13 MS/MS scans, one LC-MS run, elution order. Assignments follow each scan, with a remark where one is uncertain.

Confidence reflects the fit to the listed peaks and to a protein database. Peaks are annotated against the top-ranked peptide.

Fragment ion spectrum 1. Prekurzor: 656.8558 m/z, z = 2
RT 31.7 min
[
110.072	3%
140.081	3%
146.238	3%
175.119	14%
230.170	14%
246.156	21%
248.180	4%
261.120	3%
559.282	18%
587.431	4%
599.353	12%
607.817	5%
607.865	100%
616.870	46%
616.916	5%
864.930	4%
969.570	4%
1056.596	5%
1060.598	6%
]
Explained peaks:
y1	175.119
cleaved tag	230.170
y2	246.156
y5	559.282
b1	587.431
p-H3PO4++	607.865
b5-H3PO4	969.570
Ranked matches:
#1 (+229.16)-K(+229.16)S(+79.97)PSEAR [0.98]
Molecular formula: C47[13C]8H96N13[15N]2O19P; Error: +1.3 ppm; Residues the ladder does not order: P3-E5

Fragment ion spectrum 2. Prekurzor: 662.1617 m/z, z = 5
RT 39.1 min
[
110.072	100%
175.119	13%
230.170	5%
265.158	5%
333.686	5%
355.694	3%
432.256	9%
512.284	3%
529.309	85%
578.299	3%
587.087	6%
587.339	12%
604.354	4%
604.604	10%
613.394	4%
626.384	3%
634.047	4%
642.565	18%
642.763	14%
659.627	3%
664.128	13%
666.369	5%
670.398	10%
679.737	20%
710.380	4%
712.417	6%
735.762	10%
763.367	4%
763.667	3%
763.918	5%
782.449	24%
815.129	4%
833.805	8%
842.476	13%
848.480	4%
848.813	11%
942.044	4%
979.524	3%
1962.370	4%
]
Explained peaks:
Imm-H	110.072
y1	175.119
cleaved tag	230.170
y5++	265.158
y6++	333.686
b5++	355.694
y4	432.256
y5-NH3	512.284
y5	529.309
b8++	626.384
b14+++	634.047
p-H3PO4^5	642.565
p-H3PO4^5 iso1	642.763
y6	666.369
b15+++	679.737
b5	710.380
b17+++	735.762
b14-NH3++	942.044
y19-H3PO4++	979.524
Ranked matches:
#1 (+229.16)-GHSAQIAK(+229.16)PIRPGQHPAAS(+79.97)PTHPGTVR [0.75]
#2 (+229.16)-GHSAQIAK(+229.16)PIRPGQHPAASPT(+79.97)HPGTVR [0.15]
The fragments leave the site open.

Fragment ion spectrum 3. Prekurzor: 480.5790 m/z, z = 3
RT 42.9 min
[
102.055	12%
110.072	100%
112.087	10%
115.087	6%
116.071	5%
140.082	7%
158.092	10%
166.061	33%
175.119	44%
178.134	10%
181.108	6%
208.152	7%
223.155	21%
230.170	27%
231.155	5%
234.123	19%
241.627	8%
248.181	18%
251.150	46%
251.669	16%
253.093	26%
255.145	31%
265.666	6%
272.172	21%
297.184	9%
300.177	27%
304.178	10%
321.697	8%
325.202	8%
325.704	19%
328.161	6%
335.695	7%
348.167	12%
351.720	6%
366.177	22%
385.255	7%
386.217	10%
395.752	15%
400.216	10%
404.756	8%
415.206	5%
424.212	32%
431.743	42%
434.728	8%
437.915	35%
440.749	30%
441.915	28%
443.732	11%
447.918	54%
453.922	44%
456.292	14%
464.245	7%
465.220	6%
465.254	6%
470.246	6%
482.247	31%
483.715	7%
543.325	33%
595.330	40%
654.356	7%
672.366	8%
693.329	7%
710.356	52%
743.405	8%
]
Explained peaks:
Imm-E	102.055
Imm-R-NH3	112.087
y1-NH3	158.092
y1	175.119
cleaved tag	230.170
y2-NH3	255.145
b3++	265.666
y2	272.172
b4-H3PO4++	300.177
b5-H3PO4++	335.695
y3	385.255
b6-H3PO4++	400.216
b7-H3PO4++	443.732
p-H3PO4+++	447.918
y4	456.292
b7-H2O++	483.715
y5	543.325
y6-H2O	654.356
y6	672.366
y7	743.405
Ranked matches:
#1 (+229.16)-RGSS(+79.97)AESALPR [0.90]
#2 (+229.16)-RGS(+79.97)SAESALPR [0.10]
The fragments leave the site open.
Molecular formula: C53[13C]4H100N18[15N]O22P; Error: +1.3 ppm; Residues the ladder does not order: R1-S3

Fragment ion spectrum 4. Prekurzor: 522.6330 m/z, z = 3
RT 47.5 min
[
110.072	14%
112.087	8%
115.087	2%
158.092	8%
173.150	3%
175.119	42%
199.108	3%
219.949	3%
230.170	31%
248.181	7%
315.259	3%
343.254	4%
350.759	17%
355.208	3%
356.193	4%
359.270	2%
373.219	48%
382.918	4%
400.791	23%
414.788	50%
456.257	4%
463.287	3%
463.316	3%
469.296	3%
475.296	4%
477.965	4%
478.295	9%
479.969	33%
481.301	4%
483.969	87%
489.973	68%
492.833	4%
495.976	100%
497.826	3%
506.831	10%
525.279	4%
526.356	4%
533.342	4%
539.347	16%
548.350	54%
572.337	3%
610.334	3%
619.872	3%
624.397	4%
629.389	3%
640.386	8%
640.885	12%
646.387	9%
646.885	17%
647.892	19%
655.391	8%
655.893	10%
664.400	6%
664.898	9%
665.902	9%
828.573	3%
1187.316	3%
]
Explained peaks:
Imm-R-NH3	112.087
y1-NH3	158.092
y1	175.119
cleaved tag	230.170
a1	315.259
b1	343.254
b2++	350.759
y3-H2O	355.208
y3-NH3	356.193
y3	373.219
b3++	414.788
y4-H3PO4	456.257
b4++	463.316
p-H3PO4+++	489.973
b5-H2O++	497.826
b5++	506.831
b6-H3PO4++	548.350
b3	828.573
Ranked matches:
#1 (+229.16)-LK(+229.16)QPST(+79.97)PTR [0.95]
#2 (+229.16)-LK(+229.16)QPS(+79.97)TPTR [0.05]
The fragments leave the site open.
Molecular formula: C60[13C]8H119N16[15N]2O21P; Error: +1.8 ppm; Residues the ladder does not order: P7-T8

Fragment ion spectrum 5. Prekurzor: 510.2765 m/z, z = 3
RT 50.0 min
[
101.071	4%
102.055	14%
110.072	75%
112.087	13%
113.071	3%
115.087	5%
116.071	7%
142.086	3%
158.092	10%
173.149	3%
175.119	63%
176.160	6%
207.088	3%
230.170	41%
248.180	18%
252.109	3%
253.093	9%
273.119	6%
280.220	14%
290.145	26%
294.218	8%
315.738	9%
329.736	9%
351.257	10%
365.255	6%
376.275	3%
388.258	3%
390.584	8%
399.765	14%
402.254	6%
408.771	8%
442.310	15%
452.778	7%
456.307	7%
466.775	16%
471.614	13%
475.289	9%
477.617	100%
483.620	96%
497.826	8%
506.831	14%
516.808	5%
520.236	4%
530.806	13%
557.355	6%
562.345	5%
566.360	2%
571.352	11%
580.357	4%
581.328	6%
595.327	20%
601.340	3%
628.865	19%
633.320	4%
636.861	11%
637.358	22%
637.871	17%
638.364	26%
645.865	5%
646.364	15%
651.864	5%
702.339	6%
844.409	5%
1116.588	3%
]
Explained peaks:
Imm-E	102.055
Imm-R-NH3	112.087
y1-NH3	158.092
y1	175.119
cleaved tag	230.170
y4-NH3++	252.109
y2-NH3	273.119
y2	290.145
b1++	294.218
b2++	329.736
b3++	365.255
b4-H3PO4++	399.765
b5-H3PO4++	456.307
p-H3PO4+++	477.617
b6-H3PO4++	506.831
y4	520.236
b7-H3PO4++	571.352
b8-H3PO4++	628.865
y5	633.320
y6-H3PO4	702.339
y8-H3PO4	844.409
Ranked matches:
#1 (+229.16)-K(+229.16)AAS(+79.97)LTEDR [0.99]
Molecular formula: C56[13C]8H112N15[15N]2O23P; Error: +0.9 ppm; Residues the ladder does not order: T6-E7

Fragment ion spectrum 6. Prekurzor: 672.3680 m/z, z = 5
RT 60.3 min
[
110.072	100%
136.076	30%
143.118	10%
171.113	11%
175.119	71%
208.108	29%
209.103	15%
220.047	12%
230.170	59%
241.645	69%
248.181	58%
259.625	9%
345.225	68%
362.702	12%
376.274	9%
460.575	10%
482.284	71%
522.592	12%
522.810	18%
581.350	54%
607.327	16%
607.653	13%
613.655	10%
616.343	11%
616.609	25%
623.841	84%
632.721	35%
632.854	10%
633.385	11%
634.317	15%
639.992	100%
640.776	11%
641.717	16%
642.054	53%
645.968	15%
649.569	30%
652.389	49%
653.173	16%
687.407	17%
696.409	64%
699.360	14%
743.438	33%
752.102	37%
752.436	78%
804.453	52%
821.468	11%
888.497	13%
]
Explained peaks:
Imm-H	110.072
Imm-Y	136.076
y1	175.119
cleaved tag	230.170
y4++	241.645
y3	345.225
b5++	362.702
y4	482.284
y5	581.350
b8++	633.385
b14+++	641.717
y6	652.389
Ranked matches:
#1 (+229.16)-AHSAQIAK(+229.16)PIRPGHY(+79.97)PASSPTAVHAVR [0.35]
#2 (+229.16)-AHS(+79.97)AQIAK(+229.16)PIRPGHYPASSPTAVHAVR [0.20]
#3 (+229.16)-AHSAQIAK(+229.16)PIRPGHYPASS(+79.97)PTAVHAVR [0.15]
#4 (+229.16)-AHSAQIAK(+229.16)PIRPGHYPASSPT(+79.97)AVHAVR [0.10]
The fragments leave the site open.

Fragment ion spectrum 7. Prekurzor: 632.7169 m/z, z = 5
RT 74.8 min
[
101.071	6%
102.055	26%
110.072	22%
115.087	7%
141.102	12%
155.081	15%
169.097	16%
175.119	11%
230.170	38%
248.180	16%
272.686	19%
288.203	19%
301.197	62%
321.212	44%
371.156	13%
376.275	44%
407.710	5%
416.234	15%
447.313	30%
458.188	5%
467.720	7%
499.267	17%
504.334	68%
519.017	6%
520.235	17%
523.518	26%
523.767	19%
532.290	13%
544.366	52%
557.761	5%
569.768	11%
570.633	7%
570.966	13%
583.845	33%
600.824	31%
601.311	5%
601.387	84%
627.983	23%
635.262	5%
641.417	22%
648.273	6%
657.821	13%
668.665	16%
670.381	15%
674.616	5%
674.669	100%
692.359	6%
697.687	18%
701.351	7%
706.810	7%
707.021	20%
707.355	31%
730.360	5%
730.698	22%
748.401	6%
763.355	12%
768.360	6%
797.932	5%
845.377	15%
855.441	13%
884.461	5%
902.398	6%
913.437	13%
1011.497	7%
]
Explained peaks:
Imm-Q	101.071
Imm-E	102.055
cleaved tag	230.170
y4++	301.197
y1	376.275
y2	447.313
y10+++	499.267
y3	504.334
y4	601.387
y10++	748.401
Ranked matches:
#1 (+229.16)-NEY(+79.97)QGGAFVEIFS(+79.97)AQGK(+229.16)NPGAK(+229.16) [0.60]

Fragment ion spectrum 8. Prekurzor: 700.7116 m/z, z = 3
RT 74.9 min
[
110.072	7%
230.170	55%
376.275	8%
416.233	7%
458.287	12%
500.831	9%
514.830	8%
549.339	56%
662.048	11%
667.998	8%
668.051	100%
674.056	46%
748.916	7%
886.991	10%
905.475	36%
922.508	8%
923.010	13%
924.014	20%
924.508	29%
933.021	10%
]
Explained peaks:
cleaved tag	230.170
y1	376.275
b2	416.233
b5++	458.287
b6++	514.830
b7-H3PO4++	549.339
p-H3PO4+++	668.051
y6	905.475
Ranked matches:
#1 (+229.16)-GEAAK(+229.16)LS(+79.97)PSSEEK(+229.16) [0.90]
Molecular formula: C79[13C]12H154N18[15N]3O32P; Error: +0.5 ppm; Residues the ladder does not order: G1-E2, A3-K5, P8-E12

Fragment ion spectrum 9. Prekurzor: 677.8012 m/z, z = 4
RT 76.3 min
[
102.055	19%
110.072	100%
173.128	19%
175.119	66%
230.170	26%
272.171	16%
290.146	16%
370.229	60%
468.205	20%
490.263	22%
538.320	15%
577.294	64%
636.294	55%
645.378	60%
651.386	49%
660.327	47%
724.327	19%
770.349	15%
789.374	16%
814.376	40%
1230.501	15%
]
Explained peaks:
Imm-E	102.055
Imm-H	110.072
y1	175.119
cleaved tag	230.170
y2	290.146
b2-H3PO4	370.229
b2	468.205
y4	490.263
b4-H3PO4	538.320
y5	577.294
b4	636.294
y6-CH4SO	660.327
y6	724.327
y7-CH4SO	789.374
Ranked matches:
#1 (+229.16)-AS(+79.97)PALGSGHHDGSGDSLEM(+15.99)SSLDR [0.90]
Molecular formula: C103[13C]4H172N32[15N]O45PS; Error: +0.3 ppm; Residues the ladder does not order: A1-S2, P3-A4, L5-E18, S21-L22

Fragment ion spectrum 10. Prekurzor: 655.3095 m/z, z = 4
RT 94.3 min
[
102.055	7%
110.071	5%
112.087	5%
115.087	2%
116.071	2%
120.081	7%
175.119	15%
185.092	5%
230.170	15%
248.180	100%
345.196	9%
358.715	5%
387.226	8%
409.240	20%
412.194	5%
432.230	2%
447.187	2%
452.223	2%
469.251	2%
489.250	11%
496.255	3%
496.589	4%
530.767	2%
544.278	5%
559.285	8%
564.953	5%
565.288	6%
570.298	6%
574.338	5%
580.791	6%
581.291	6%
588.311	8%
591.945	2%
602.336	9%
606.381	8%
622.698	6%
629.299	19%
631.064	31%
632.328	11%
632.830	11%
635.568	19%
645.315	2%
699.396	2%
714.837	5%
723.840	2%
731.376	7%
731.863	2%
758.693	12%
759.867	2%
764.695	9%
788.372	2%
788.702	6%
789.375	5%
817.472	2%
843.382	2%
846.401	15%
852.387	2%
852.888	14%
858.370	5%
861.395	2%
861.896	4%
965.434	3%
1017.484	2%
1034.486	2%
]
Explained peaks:
Imm-H	110.071
Imm-R-NH3	112.087
y1	175.119
cleaved tag	230.170
b1	345.196
b3	489.250
a4	574.338
y9-H3PO4++	580.791
y9-H3PO4++ iso1	581.291
b4	602.336
y16++	965.434
Ranked matches:
#1 (+229.16)-DGSISILGSDDAT(+79.97)T(+79.97)C(+57.02)HIVVLR [0.40]
#2 (+229.16)-DGSIS(+79.97)ILGS(+79.97)DDATTC(+57.02)HIVVLR [0.15]
#3 (+229.16)-DGSISILGS(+79.97)DDATT(+79.97)C(+57.02)HIVVLR [0.10]
#4 (+229.16)-DGSIS(+79.97)ILGSDDATT(+79.97)C(+57.02)HIVVLR [0.10]
The fragments leave the site open.

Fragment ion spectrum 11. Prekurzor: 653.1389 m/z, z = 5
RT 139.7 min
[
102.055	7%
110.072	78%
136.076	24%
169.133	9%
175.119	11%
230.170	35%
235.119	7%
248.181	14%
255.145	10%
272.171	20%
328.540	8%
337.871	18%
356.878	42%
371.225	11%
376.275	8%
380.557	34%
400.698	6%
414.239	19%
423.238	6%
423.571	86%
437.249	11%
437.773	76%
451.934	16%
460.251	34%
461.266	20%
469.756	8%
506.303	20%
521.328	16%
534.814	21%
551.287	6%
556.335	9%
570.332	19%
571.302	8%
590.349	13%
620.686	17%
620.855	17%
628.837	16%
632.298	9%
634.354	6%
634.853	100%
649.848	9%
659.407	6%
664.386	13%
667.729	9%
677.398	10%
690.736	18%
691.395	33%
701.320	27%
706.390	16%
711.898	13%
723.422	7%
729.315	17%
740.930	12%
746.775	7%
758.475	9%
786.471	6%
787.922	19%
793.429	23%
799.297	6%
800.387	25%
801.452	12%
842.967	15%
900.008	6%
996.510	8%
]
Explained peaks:
Imm-E	102.055
Imm-H	110.072
Imm-Y	136.076
y1	175.119
cleaved tag	230.170
y2-NH3	255.145
y2	272.171
b5+++	337.871
b6+++	356.878
b7+++	380.557
y8-H3PO4++	400.698
b8+++	423.571
b4++	437.773
y4	460.251
b9+++	461.266
b5++	506.303
int. YK(+229.16)	521.328
b6++	534.814
b7++	570.332
y6	632.298
b8++	634.853
b12+++	667.729
b9++	691.395
y7-H3PO4	701.320
b10++	740.930
y7	799.297
y8-H3PO4	800.387
y10-H3PO4	996.510
Ranked matches:
#1 (+229.16)-AK(+229.16)TDHGAEIVYK(+229.16)S(+79.97)PVVS(+79.97)GDTSPR [0.90]
#2 (+229.16)-AK(+229.16)TDHGAEIVY(+79.97)K(+229.16)SPVVS(+79.97)GDTSPR [0.10]
The fragments leave the site open.
Molecular formula: C128[13C]12H230N33[15N]3O48P2; Error: +4.0 ppm; Residues the ladder does not order: A1-D4, Y11-K12, S13-V16, G18-D19, T20-S21

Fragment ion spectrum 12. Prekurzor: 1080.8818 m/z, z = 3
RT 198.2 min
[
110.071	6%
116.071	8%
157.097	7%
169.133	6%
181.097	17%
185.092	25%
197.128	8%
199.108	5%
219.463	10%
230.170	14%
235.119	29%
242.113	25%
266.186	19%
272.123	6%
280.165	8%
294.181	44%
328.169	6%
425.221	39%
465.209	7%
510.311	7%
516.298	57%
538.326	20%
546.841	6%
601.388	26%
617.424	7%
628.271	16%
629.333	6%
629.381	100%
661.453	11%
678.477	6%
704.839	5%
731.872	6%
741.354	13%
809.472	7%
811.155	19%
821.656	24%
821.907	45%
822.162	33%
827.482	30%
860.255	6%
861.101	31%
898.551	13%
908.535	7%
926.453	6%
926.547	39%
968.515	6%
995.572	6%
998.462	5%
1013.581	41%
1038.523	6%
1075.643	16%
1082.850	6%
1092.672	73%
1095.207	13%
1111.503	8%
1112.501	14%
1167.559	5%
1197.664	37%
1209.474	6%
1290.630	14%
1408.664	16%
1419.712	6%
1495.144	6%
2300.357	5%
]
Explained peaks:
Imm-H	110.071
y1	116.071
y2-H3PO4	185.092
cleaved tag	230.170
y3-H3PO4	242.113
int. SPS	272.123
int. PPV	294.181
int. PVM	328.169
int. PPVM	425.221
int. PHTE	465.209
b3	516.298
a4	601.388
int. PHTEY	628.271
b4	629.381
y13-H3PO4++	704.839
int. PHTEYI	741.354
b6-H2O	809.472
b6	827.482
a7	898.551
b7-H2O	908.535
b7	926.547
b8-H2O	995.572
b8	1013.581
y10-H3PO4	1111.503
b10	1197.664
y10	1209.474
y13-H3PO4	1408.664
Ranked matches:
#1 (+229.16)-GTQLPTVSPSPPVMIPTVPHTEYIEGS(+79.97)P [0.80]
#2 (+229.16)-GTQLPTVSPSPPVMIPTVPHT(+79.97)EYIEGSP [0.10]
The fragments leave the site open.

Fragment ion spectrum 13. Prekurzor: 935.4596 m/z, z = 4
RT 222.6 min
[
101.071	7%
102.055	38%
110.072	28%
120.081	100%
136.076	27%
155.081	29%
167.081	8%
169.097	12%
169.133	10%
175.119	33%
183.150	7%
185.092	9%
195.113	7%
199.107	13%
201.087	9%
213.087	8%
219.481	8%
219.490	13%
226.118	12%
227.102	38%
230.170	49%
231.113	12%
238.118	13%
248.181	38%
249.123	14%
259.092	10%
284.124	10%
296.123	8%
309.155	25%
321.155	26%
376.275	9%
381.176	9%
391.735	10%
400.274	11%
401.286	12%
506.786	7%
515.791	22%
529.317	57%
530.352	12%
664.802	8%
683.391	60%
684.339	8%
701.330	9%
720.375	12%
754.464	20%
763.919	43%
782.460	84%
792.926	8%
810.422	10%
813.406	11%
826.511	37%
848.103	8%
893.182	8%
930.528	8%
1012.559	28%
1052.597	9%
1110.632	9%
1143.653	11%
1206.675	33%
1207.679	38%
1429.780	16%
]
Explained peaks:
Imm-Q	101.071
Imm-E	102.055
Imm-F	120.081
int. PG	155.081
y1	175.119
int. PP	195.113
int. EP-CO	199.107
int. AE	201.087
int. PQ	226.118
int. EP	227.102
cleaved tag	230.170
int. FT-H2O	231.113
int. FT	249.123
int. EE	259.092
int. EPG	284.124
int. GPPG	309.155
int. PEGP	381.176
b2	400.274
y3	401.286
b3	529.317
b5	683.391
a6	754.464
y15-H3PO4++	763.919
b6	782.460
y7	826.511
b8-H2O	1012.559
y9	1052.597
b9	1143.653
y11	1206.675
y11 iso1	1207.679
y14-H3PO4	1429.780
Ranked matches:
#1 (+229.16)-GLEPGVFTLAEEDDEPEGPPGS(+79.97)PGPEPQTVLLR [0.90]
Molecular formula: C159[13C]4H254N38[15N]O59P; Error: +4.7 ppm; Residues the ladder does not order: G1-L2, P4-G5, F7-L9, A10-S22, P23-G24, P25-E26, P27-V30

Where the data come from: This sample is of Mus musculus origin. Protease used: trypsin. Peptides were fragmented with HCD.